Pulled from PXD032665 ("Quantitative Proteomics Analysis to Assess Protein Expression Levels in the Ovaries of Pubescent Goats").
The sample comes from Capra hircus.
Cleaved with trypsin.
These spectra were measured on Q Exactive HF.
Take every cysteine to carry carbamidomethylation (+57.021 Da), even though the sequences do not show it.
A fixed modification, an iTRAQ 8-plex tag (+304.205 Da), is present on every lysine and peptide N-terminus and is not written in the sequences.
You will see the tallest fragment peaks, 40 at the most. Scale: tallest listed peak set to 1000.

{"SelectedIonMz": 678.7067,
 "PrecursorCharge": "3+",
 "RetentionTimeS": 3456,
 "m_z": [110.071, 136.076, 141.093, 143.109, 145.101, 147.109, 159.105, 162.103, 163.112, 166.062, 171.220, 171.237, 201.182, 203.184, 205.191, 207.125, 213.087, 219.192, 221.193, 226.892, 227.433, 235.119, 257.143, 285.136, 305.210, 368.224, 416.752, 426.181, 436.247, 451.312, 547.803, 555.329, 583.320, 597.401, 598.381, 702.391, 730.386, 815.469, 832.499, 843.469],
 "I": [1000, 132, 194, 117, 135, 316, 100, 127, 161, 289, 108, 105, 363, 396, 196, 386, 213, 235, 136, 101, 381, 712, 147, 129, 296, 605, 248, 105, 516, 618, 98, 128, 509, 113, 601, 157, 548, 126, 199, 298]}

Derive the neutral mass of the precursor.
Mass (neutral) 2033.098 Da, computed as (m/z − 1.00728) × 3.

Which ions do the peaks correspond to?
451.312 (y1 +K) | 598.381 (y2 +F) | 368.224 (y3^2 +H) | 832.499 (y4 +P) | 416.752 (y4^2) | 436.247 (b1 +M) | 583.320 (b2 +F) | 730.386 (b3 +F) | 843.469 (b4 +L) | 815.469 (y4-NH3) | 555.329 (a2) | 702.391 (a3) | 207.125 (int. PH-CO) | 213.087 (int. PD) | 235.119 (int. PH) | 110.071 (imm H) | 305.210 (tag ion)

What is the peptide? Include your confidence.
{"MFFLFPDPHFK": "99%"}

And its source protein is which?
tRNA (guanine-N(7)-)-methyltransferase (CYP27B1, A0A8C2RCB4), residues 158 to 168; it is shared, with other genes numbering 1.

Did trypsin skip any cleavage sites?
None present.